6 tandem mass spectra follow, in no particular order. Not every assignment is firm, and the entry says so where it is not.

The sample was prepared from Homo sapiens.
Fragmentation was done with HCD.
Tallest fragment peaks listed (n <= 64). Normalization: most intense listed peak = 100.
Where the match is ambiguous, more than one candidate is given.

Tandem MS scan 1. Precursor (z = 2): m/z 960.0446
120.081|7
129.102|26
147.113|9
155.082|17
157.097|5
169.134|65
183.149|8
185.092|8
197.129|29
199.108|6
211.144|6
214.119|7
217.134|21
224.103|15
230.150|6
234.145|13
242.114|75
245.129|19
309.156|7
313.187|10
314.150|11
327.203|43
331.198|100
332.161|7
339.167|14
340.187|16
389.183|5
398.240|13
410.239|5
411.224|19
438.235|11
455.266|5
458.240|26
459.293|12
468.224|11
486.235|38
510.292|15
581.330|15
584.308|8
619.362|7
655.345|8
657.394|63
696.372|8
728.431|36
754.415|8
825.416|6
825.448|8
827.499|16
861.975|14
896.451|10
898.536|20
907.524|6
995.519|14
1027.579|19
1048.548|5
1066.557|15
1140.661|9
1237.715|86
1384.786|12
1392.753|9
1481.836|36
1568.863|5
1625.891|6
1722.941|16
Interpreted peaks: {"147.11": "y1", "234.15": "y2", "331.20": "y3", "459.29": "y4", "657.39": "y6", "728.43": "y7", "827.50": "y8", "898.54": "y9", "1027.58": "y10", "1140.66": "y11", "1237.72": "y12", "619.36": "y12(2+)", "1384.79": "y13", "1481.84": "y14", "1568.86": "y15", "1625.89": "y16", "1722.94": "y17", "861.98": "y17(2+)", "197.13": "b2", "438.24": "b5", "129.10": "y1-H2O", "313.19": "y3-H2O", "169.13": "a2", "410.24": "a5", "155.08": "int PG", "157.10": "int SP-CO", "183.15": "int PL-CO", "185.09": "int SP", "199.11": "int PT", "211.14": "int PL", "217.13": "int PF-CO", "224.10": "int PGS-H2O", "230.15": "int TK", "242.11": "int PGS", "245.13": "int PF", "314.15": "int SPF-H2O", "327.20": "int PTK", "332.16": "int SPF", "339.17": "int PGSP", "340.19": "int PLE", "389.18": "int GSPF", "398.24": "int APTK", "411.22": "int PLEA", "455.27": "int PFPL", "486.24": "int PGSPF", "510.29": "int PLEAV", "581.33": "int PLEAVA", "584.31": "int PFPLE", "655.35": "int PFPLEA", "120.08": "immonium F"}
Candidate peptides:
1) PVPGSPFPLEAVAPTKPSK	99%
Bonds covered: 16 of 18; Organism: Homo sapiens; Order taken from the database: P1-V2, P14-T15

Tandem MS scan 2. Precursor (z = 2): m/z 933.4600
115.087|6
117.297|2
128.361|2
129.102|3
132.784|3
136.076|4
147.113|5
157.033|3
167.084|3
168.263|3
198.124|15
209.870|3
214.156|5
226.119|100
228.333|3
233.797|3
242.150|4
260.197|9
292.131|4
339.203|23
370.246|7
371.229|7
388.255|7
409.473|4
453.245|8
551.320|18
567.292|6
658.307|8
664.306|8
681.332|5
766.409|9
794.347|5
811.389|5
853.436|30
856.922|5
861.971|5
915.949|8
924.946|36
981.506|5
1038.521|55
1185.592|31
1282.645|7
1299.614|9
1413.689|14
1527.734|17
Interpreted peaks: {"147.11": "y1", "260.20": "y2", "388.26": "y3", "551.32": "y4", "766.41": "y6", "853.44": "y7", "981.51": "y8", "1038.52": "y9", "1185.59": "y10", "1413.69": "y12", "1527.73": "y13", "226.12": "b2", "339.20": "b3", "453.25": "b4", "567.29": "b5", "681.33": "b6", "129.10": "y1-H2O", "370.25": "y3-H2O", "371.23": "y3-NH3", "664.31": "b6-NH3", "198.12": "a2", "924.95": "precursor-NH3(2+)", "214.16": "int QI-CO", "242.15": "int QI", "292.13": "int YQ", "136.08": "immonium Y"}
Candidate peptides:
1) PQINNNFGQSNTYQLK	99%
Bonds covered: 13 of 15; Organism: Homo sapiens; Order taken from the database: P1-Q2, N11-T12

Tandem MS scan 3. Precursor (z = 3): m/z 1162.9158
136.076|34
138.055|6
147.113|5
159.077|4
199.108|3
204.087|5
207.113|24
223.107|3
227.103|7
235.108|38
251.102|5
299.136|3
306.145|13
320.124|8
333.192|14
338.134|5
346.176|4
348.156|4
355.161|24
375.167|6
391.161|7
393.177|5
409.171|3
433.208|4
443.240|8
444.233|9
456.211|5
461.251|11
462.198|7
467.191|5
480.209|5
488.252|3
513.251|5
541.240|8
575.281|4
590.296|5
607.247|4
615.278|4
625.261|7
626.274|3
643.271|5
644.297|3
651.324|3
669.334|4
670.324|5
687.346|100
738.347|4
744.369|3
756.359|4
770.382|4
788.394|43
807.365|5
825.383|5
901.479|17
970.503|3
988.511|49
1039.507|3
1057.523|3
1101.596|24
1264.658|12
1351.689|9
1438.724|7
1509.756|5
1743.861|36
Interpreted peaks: {"147.11": "y1", "333.19": "y2", "461.25": "y3", "590.30": "y4", "687.35": "y5", "788.39": "y6", "901.48": "y7", "988.51": "y8", "1101.60": "y9", "1264.66": "y10", "1351.69": "y11", "1438.72": "y12", "1509.76": "y13", "443.24": "y3-H2O", "669.33": "y5-H2O", "670.32": "y5-NH3", "770.38": "y6-H2O", "970.50": "y8-H2O", "159.08": "int AS", "199.11": "int TP", "207.11": "int YA-CO", "223.11": "int SY-CO", "227.10": "int PE", "235.11": "int YA", "251.10": "int SY", "306.15": "int YAA", "320.12": "int SSY-H2O", "338.13": "int SSY", "355.16": "int PEQ", "393.18": "int YAAS", "409.17": "int ASSY", "456.21": "int TPEQ", "541.24": "int PEQW", "136.08": "immonium Y"}
Candidate peptides:
1) AKAGVETTTPSKQSN[Deamidated]NKYAASSYLSLTPEQWK	35%
2) AKAGVETTTPSKQ[Deamidated]SNNKYAASSYLSLTPEQWK	25%
3) AKAGVETTTPSKQSNN[Deamidated]KYAASSYLSLTPEQWK	20%
4) AKAGVETTTPSKQSNNKYAASSYLSLTPEQWK via the M+1 peak	10%

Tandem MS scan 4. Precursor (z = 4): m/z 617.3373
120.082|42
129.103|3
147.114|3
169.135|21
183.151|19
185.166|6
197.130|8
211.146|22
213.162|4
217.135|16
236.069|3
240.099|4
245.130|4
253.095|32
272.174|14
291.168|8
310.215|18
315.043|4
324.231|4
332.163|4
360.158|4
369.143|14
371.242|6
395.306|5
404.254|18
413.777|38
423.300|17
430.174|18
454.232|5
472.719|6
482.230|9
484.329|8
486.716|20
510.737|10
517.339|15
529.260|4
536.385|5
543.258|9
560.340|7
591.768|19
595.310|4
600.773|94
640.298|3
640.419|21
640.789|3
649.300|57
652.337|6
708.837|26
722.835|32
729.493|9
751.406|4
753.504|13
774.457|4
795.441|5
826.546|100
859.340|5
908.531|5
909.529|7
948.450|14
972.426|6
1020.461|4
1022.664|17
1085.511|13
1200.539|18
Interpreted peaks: {"147.11": "y1", "291.17": "y3", "404.25": "y4", "517.34": "y5", "729.49": "y7", "826.55": "y8", "413.78": "y8(2+)", "1022.66": "y10", "129.10": "y1-H2O", "310.22": "int VPL", "360.16": "int DPF", "423.30": "int PLVI", "536.39": "int PLVII", "120.08": "immonium F"}
Candidate peptides:
1) KDHPDHELIDPFPVPLVIIGSK	90%
Bonds covered: 7 of 21; Organism: Homo sapiens; Order taken from the database: K1-F12, P13-V14, L16-V17, G20-S21

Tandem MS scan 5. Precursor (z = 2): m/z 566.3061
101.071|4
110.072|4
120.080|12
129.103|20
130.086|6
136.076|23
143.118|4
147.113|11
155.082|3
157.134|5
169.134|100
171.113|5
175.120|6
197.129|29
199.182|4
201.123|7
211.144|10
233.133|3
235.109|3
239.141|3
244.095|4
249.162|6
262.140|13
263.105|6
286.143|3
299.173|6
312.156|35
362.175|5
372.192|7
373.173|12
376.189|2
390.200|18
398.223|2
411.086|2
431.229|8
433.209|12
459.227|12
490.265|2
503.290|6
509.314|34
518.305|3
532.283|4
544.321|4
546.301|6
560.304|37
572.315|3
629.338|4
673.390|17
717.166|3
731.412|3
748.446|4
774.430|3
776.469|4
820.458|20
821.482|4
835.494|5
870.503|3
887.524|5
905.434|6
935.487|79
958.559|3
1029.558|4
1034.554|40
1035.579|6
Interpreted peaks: {"147.11": "y1", "262.14": "y2", "390.20": "y3", "503.29": "y4", "560.30": "y5", "673.39": "y6", "820.46": "y7", "935.49": "y8", "1034.55": "y9", "197.13": "b2", "312.16": "b3", "459.23": "b4", "572.32": "b5", "629.34": "b6", "129.10": "y1-H2O", "130.09": "y1-NH3", "372.19": "y3-H2O", "373.17": "y3-NH3", "169.13": "a2", "431.23": "a4", "143.12": "int LG-CO", "171.11": "int LG", "235.11": "int DF-CO", "244.10": "int QD", "263.11": "int DF", "299.17": "int GLQ", "362.18": "int VDF", "376.19": "int DFL", "433.21": "int DFLG", "101.07": "immonium Q", "120.08": "immonium F"}
Candidate peptides:
1) PVDFLGLQDK	99%
Bonds covered: 9 of 9; Organism: Homo sapiens; Order taken from the database: none

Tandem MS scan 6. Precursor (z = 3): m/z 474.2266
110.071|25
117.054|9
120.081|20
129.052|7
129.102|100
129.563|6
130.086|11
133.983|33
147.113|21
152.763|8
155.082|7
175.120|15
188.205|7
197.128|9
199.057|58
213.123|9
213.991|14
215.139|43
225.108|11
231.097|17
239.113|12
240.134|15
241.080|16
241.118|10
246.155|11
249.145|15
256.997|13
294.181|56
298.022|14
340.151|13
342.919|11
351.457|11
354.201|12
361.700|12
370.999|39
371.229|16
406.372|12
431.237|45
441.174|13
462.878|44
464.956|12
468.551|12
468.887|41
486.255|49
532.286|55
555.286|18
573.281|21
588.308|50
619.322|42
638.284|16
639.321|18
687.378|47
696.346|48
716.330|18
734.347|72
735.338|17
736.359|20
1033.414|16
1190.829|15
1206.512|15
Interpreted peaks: {"147.11": "y1", "294.18": "y2", "431.24": "y3", "532.29": "y4", "619.32": "y5", "734.35": "y6", "371.23": "b3", "486.26": "b4", "129.10": "y1-H2O", "130.09": "y1-NH3", "716.33": "y6-H2O", "1033.41": "y9-NH3", "240.13": "b2-H2O", "241.12": "b2-NH3", "354.20": "b3-NH3", "468.55": "precursor-NH3(3+)", "441.17": "int DSTH", "110.07": "immonium H", "120.08": "immonium F"}
Candidate peptides:
1) KELDSNDSTHFK	99%
Bonds covered: 8 of 11; Organism: Homo sapiens; Order taken from the database: K1-L3, S5-N6